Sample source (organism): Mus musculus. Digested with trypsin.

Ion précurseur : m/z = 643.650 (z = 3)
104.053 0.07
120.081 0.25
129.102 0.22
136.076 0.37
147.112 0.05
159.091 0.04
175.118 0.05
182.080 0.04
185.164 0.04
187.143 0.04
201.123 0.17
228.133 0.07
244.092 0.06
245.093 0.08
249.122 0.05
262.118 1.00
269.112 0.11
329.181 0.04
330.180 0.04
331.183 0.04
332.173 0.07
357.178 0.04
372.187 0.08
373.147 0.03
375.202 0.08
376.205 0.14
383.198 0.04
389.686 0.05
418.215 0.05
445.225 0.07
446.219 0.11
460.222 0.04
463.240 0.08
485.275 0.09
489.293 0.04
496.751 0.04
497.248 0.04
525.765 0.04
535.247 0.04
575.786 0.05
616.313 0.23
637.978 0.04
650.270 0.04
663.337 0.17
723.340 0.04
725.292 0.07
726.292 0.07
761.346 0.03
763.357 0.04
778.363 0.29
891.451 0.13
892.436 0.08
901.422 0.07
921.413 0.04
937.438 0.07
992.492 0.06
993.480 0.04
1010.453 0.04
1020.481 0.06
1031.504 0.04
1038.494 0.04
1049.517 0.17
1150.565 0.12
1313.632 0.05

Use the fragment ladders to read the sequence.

The precursor at m/z 643.650, charge 3+, has a neutral mass of 1927.928 Da.

Stepping through the y ions from the C-terminus, beginning from water plus a proton (19.018):
y1 147.112: +128.094 = K
y3 489.293: +342.181 = perhaps R + W (order unknown)
y ion 663.337: +174.044 = a gap (residues unknown)
y ion 778.363: +115.026 = D
y ion 891.451: +113.088 = L/I
y ion 992.492: +101.041 = T
y ion 1049.517: +57.025 = G
y ion 1150.565: +101.048 = T
y ion 1313.632: +163.067 = Y
From the final y ion to the full peptide (MH+): 615.30 = a gap (residues unknown)

Beginning at a proton (1.007), read the b ions from the N-terminus:
b ion 372.187: +371.180 = a gap (residues unknown)
b ion 485.275: +113.088 = L/I
b ion 616.313: +131.038 = M
b ion 937.438: +321.125 = a gap (residues unknown)
b ion 1038.494: +101.056 = T

These steps get as far as [gap 371.180]LMYTGTLD[gap 174.044][gap 342.181]K, leaving the gaps open. I and L are not distinguished.

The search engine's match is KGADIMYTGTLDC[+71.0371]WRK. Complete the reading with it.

371.180: KGAD, 371.180 by calculation
174.044: C[+71.0371], 174.046 by calculation
342.181: WR, 342.180 by calculation
Whole peptide: calculated 1927.928 Da, measured 1927.928.

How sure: 90%
What each peak is:
- y1, 147.112
- y3, 489.293
- y4, 663.337
- y4(2+), 332.173
- y5, 778.363
- y5(2+), 389.686
- y6, 891.451
- y7, 992.492
- y7(2+), 496.751
- y8, 1049.517
- y9, 1150.565
- y9(2+), 575.786
- y10, 1313.632
- b4, 372.187
- b5, 485.275
- b6, 616.313
- b9, 937.438
- b10, 1038.494
- y1-18, 129.102
- y5-17, 761.346
- y8-18, 1031.504
- b3-18(2+), 120.081
- b9-18(2+), 460.222
- b10-18, 1020.481
- parent-17(3+), 637.978
- int(GAD), 244.092
- int(GADI), 357.178
- immonium M, 104.053
- immonium Y, 136.076
- immonium W, 159.091